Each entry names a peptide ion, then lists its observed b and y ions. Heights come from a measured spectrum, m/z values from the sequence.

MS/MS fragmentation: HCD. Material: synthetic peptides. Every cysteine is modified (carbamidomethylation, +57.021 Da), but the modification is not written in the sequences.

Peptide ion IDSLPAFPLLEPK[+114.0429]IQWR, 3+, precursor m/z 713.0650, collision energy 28
• 175.119,"2" "y1"
• 229.118,"18" "b2"
• 316.150,"28" "b3"
• 361.198,"3" "y2"
• 429.234,"4" "b4"
• 471.269,"21" "y6++"
• 489.257,"4" "y3"
• 535.791,"1" "y7++"
• 592.333,"2" "y8++"
• 602.341,"3" "y4"
• 697.401,"33" "y10++"
• 744.393,"2" "b7"
• 768.427,"10" "b13++"
• 770.935,"19" "y11++"
• 806.454,"2" "y12++"
• 854.980,"100" "y13++"
• 911.522,"4" "y14++"
• 941.532,"30" "y6"
• 954.529,"2" "b9"
• 955.038,"5" "y15++"
• 1012.552,"4" "y16++"
• 1067.614,"2" "b10"
• 1070.574,"13" "y7"
• 1183.658,"6" "y8"
• 1296.742,"2" "y9"
• 1393.795,"19" "y10"

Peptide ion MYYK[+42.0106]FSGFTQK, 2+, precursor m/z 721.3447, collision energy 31
• 147.113,"8" "y1"
• 275.171,"9" "y2"
• 295.111,"44" "b2"
• 334.174,"24" "y6++"
• 376.219,"23" "y3"
• 458.174,"8" "b3"
• 492.761,"8" "y8++"
• 523.287,"7" "y4"
• 574.293,"10" "y9++"
• 580.309,"22" "y5"
• 628.280,"6" "b4"
• 655.824,"3" "y10++"
• 667.341,"52" "y6"
• 814.409,"100" "y7"
• 984.515,"53" "y8"
• 1147.578,"59" "y9"
• 1310.642,"9" "y10"

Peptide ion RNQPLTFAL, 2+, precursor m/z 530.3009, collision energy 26
• 132.102,"51" "y1"
• 203.139,"47" "y2"
• 248.635,"3" "b4++"
• 271.151,"1" "b2"
• 305.177,"4" "b5++"
• 350.207,"11" "y3"
• 355.701,"26" "b6++"
• 399.210,"22" "b3"
• 429.235,"13" "b7++"
• 451.255,"9" "y4"
• 464.754,"30" "b8++"
• 609.347,"34" "b5"
• 661.392,"8" "y6"
• 710.394,"73" "b6"
• 857.463,"100" "b7"
• 928.500,"59" "b8"

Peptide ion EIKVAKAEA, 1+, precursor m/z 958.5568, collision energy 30
• 243.134,"22" "b2"
• 371.229,"30" "b3"
• 418.230,"58" "y4"
• 470.297,"100" "b4"
• 489.267,"71" "y5"
• 541.334,"93" "b5"
• 588.335,"30" "y6"
• 740.466,"67" "b7"
• 869.509,"55" "b8"

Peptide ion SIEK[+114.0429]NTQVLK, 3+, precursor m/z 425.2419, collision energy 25
• 147.113,"81" "y1"
• 201.123,"100" "b2"
• 244.166,"4" "y4++"
• 260.197,"61" "y2"
• 294.689,"6" "y5++"
• 330.166,"10" "b3"
• 359.265,"47" "y3"
• 394.201,"5" "b6++"
• 472.780,"41" "y7++"
• 487.324,"38" "y4"
• 537.301,"76" "y8++"
• 572.304,"22" "b4"
• 588.372,"47" "y5"
• 593.843,"16" "y9++"
• 702.414,"64" "y6"

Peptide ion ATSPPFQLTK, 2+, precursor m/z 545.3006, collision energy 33
• 147.113,"21" "y1"
• 173.092,"12" "b2"
• 248.160,"10" "y2"
• 361.245,"6" "y3"
• 367.216,"20" "y6++"
• 415.742,"100" "y7++"
• 459.258,"3" "y8++"
• 489.303,"7" "y4"
• 636.372,"15" "y5"
• 733.424,"100" "y6"
• 830.477,"73" "y7"
• 917.509,"24" "y8"
• 943.488,"2" "b9"

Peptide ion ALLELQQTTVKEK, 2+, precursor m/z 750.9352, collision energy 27
• 147.113,"11" "y1"
• 185.128,"45" "b2"
• 276.155,"16" "y2"
• 298.213,"32" "b3"
• 404.250,"29" "y3"
• 427.255,"45" "b4"
• 503.319,"8" "y4"
• 537.811,"16" "y9++"
• 540.339,"16" "b5"
• 602.333,"32" "y10++"
• 604.366,"13" "y5"
• 658.875,"100" "y11++"
• 668.398,"8" "b6"
• 705.414,"24" "y6"
• 715.417,"13" "y12++"
• 796.456,"5" "b7"
• 833.473,"32" "y7"
• 897.504,"5" "b8"
• 961.531,"50" "y8"
• 1074.615,"50" "y9"
• 1203.658,"45" "y10"
• 1316.742,"18" "y11"
• 1354.758,"8" "b12"

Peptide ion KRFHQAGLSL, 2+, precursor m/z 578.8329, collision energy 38
• 110.071,"77" "Imm-H"
• 132.102,"57" "y1"
• 219.134,"90" "y2"
• 285.203,"17" "b2"
• 349.198,"24" "b5++"
• 384.717,"33" "b6++"
• 413.228,"100" "b7++"
• 469.770,"42" "b8++"
• 513.286,"16" "b9++"
• 569.331,"55" "b4"
• 697.389,"53" "b5"
• 768.426,"21" "b6"
• 825.448,"78" "b7"
• 938.532,"12" "b8"

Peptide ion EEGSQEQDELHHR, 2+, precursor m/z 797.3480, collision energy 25
• 175.119,"33" "y1"
• 312.178,"75" "y2"
• 449.237,"58" "y3"
• 562.321,"17" "y4"
• 639.795,"17" "y10++"
• 668.305,"100" "y11++"
• 691.363,"33" "y5"
• 732.827,"25" "y12++"
• 806.390,"25" "y6"
• 934.449,"33" "y7"
• 1063.492,"25" "y8"
• 1282.518,"25" "b11"
• 1419.577,"17" "b12"